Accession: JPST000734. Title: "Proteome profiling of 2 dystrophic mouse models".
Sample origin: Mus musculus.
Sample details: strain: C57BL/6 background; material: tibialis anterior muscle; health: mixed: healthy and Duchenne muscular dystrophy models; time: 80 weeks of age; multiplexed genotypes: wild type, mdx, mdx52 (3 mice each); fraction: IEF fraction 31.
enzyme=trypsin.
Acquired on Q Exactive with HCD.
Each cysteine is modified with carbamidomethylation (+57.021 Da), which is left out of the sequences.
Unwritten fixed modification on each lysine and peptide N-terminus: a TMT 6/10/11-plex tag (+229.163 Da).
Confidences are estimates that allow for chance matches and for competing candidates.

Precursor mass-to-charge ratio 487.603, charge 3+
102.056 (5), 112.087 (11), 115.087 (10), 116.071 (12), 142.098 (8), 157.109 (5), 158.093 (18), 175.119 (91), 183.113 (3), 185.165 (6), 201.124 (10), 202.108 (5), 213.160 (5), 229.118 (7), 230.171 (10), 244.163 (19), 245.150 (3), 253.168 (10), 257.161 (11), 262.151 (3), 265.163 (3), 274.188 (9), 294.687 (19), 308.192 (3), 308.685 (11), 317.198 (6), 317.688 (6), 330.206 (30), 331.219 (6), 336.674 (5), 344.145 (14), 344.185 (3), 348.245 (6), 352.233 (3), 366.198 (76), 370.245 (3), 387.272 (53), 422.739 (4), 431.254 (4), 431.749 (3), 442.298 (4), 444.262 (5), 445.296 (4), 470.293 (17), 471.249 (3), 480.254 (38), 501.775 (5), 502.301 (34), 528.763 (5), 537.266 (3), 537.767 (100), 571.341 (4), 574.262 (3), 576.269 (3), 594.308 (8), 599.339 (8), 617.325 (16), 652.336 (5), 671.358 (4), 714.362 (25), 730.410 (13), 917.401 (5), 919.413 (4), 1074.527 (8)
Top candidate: TREDLDDLVR (very high)
Modified residues: only the fixed ones; Monoisotopic mass: 1459.7834 Da; Cleavages seen: 9 of 9; Protein match: L-xylulose reductase (Dcxr, Q91X52); Organism: Mus musculus; Observed mass: 1459.787 Da
Peak annotations: 175.119 (y1), 274.188 (y2), 387.272 (y3), 502.301 (y4), 617.325 (y5), 730.410 (y6), 331.219 (b1), 244.163 (b2++), 308.685 (b3++), 366.198 (b4++), 422.739 (b5++), 480.254 (b6++), 1074.527 (b7), 537.767 (b7++), 594.308 (b8++), 157.109 (y1-H2O), 158.093 (y1-NH3), 257.161 (y2-NH3), 370.245 (y3-NH3), 470.293 (b2-NH3), 599.339 (b3-NH3), 714.362 (b4-NH3), 471.249 (b6-H2O++), 528.763 (b7-H2O++), 185.165 (LV-CO internal), 201.124 (DL-CO internal), 213.160 (LV internal), 229.118 (DL internal), 344.145 (DLD internal), 102.056 (immonium E), 112.087 (immonium R-NH3), 230.171 (cleaved tag)